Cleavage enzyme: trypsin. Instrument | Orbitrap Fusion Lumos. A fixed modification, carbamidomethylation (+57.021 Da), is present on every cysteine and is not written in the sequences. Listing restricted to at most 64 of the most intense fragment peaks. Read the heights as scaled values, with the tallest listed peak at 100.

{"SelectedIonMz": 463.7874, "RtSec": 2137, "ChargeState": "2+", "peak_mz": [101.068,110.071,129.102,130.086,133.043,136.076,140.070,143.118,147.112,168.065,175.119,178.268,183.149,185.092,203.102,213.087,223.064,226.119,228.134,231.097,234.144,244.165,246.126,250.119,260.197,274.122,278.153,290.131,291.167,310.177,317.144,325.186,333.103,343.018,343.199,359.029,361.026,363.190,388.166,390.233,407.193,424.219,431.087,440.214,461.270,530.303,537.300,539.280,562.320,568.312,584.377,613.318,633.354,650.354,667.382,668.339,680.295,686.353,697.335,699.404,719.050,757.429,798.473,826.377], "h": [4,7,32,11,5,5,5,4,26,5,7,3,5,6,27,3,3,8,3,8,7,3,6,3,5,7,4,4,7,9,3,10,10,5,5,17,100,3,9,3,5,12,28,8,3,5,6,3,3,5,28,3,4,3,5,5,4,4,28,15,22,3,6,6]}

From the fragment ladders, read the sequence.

For the precursor at m/z 463.7874 in charge state 2+, the neutral mass is 925.560 Da.

From a start of water plus a proton (19.018), the y ions read from the C-terminal end:
y1 147.112: +128.094 = K
y2 260.197: +113.085 = L/I
y? 584.377: +324.180 = a stretch of undetermined residues
y? 699.404: +115.027 = D
y? 798.473: +99.069 = V
Gap between the last y ion and the whole peptide (MH+): 128.09 = K

From the N-terminus, the b series, with one proton (1.007) as its origin:
b? 343.199: +342.192 = a gap that fits R + W (order open)
b? 568.312: +225.113 = a gap that fits P + Q (order open)
b? 667.382: +99.070 = V
Whole peptide (MH+, less water) minus the last b ion: 241.17 = a gap that fits K + L/I (order open)

These singly charged ions give only part of the sequence: KVD[225.113 Da]VLK. L stands for leucine or isoleucine, which have the same mass.

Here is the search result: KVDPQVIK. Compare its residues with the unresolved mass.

PQ accounts for the 225.113 gap (calc. 225.111).
The peptide's calculated mass is 925.560 Da.

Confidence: 99%
Labelled peaks: 129.102 -> y1-H2O, 130.086 -> y1-NH3, 147.112 -> y1, 244.165 -> y4++, 260.197 -> y2, 325.186 -> b3-H2O, 343.199 -> b3, 440.214 -> internal VDPQ, 568.312 -> b5, 584.377 -> y5, 650.354 -> b6-NH3, 667.382 -> b6, 699.404 -> y6, 798.473 -> y7
Looks chimeric with: TECLNYK, 2+, precursor 464.22. Ions: 231.097 -> b2, 310.177 -> y2, 424.219 -> y3, 537.300 -> y4, 697.335 -> y5, 826.377 -> y6